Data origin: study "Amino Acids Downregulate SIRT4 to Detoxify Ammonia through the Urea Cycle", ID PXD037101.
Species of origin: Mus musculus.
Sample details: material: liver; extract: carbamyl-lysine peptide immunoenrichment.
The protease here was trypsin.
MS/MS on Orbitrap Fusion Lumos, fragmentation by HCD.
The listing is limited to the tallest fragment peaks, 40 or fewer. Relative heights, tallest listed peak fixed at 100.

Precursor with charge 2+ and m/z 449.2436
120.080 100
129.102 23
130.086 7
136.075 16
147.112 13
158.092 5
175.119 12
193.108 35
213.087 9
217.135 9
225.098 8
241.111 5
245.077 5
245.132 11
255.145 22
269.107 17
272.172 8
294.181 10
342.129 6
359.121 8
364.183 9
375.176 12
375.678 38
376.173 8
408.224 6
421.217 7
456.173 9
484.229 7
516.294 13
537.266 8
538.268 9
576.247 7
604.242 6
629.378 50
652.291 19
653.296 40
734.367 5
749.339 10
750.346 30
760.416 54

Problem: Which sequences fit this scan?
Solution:
  HMLMLPR	firm, 99%

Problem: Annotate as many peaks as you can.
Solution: y1 175.119 | y2 272.172 | y4 516.294 | y5 629.378 | y6 760.416 | b2 269.107 | y1-NH3 158.092 | y2-NH3 255.145 | b3-H2O 364.183 | a2 241.111 | MLM internal 376.173